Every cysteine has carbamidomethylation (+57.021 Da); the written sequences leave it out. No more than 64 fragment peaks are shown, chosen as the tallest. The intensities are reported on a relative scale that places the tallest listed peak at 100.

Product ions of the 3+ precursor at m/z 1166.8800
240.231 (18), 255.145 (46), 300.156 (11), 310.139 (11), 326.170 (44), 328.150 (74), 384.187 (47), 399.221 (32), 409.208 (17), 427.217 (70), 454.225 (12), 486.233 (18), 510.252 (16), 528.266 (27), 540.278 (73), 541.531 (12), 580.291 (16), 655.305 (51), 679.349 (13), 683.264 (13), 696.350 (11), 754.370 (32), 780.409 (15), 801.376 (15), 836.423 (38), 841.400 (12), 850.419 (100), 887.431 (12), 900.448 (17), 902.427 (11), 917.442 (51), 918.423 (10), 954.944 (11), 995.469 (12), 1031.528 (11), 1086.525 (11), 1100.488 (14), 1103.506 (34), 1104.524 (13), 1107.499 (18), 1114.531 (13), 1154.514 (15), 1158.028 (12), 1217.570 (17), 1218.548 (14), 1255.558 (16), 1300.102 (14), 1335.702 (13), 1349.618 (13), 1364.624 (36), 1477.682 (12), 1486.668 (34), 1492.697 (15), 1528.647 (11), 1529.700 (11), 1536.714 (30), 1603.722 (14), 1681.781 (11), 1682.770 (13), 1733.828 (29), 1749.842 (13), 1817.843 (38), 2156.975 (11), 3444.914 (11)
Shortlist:
* TPEVTCVVVDVSHEDPEVQFKWYVDGVEVH | 90%
Modified residues: only the fixed ones; Chemical formula: C157H232N38O51S; Mass error: -7.6 ppm; Matched intensity: 49%; Bonds covered: 10 of 29; Protein match: Immunoglobulin heavy constant gamma 3 (IGHG3, P01860); Observed mass: 3497.618 Da; Stretches of unproven order: T1-E3, C6-K21, G26-V27, V29-H30
Peak annotations: 255.145: y2 | 384.187: y3 | 540.278: y5 | 655.305: y6 | 754.370: y7 | 917.442: y8 | 1103.506: y9 | 1536.714: y26++ | 328.150: b3 | 427.217: b4 | 528.266: b5 | 1477.682: y25-NH3++ | 310.139: b3-H2O | 409.208: b4-H2O | 510.252: b5-H2O | 1364.624: b23-NH3++ | 300.156: a3 | 399.221: a4 | 326.170: internal-PEV | 454.225: internal-PEVQ

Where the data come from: The sample originates from Homo sapiens. The sample: material: serum antibodies; clinical group: pemphigus; extract: desmoglein affinity-purified (bound) fraction; method: LC-MS/MS, Q Exactive Plus. Which fragmentation method? HCD.